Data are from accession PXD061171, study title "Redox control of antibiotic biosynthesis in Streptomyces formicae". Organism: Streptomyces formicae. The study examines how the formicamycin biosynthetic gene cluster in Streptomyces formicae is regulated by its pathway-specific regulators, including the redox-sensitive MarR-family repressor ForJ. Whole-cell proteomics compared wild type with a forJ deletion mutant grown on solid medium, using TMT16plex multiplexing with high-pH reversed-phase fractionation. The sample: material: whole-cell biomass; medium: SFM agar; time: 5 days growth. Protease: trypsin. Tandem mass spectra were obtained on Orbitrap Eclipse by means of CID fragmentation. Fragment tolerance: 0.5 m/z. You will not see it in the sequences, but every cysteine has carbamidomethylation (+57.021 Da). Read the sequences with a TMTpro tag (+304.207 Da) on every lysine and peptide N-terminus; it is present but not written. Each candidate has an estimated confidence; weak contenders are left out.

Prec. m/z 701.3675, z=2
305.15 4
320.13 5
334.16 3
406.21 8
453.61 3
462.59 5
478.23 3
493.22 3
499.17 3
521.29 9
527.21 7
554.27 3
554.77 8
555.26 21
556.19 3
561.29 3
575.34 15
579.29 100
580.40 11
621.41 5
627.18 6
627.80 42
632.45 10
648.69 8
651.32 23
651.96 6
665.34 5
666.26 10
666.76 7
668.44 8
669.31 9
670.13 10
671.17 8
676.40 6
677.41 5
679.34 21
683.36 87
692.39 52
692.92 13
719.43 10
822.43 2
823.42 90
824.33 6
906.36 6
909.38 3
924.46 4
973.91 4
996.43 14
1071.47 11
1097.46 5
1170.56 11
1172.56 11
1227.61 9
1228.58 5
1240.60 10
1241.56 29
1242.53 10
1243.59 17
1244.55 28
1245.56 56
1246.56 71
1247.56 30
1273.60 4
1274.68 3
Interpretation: TSQSDTFVGR [secure, 99%]
Mods: only the fixed ones; Mass error: -1.1 ppm; Matched intensity: 35%; Bond coverage: 8 of 9; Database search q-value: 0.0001
Fragment ions: 406.21 b1 | 478.23 y4 | 493.22 b2 | 561.29 y5-H2O | 579.29 y5 | 580.40 y5 isotope | 621.41 b3 | 676.40 y6-H2O | 692.39 precursor-H2O 2+ | 823.42 b5 | 824.33 b5 isotope | 906.36 b6-H2O | 909.38 y8 | 924.46 b6 | 996.43 y9 | 1071.47 b7 | 1170.56 b8 | 1227.61 b9 | 1228.58 b9 isotope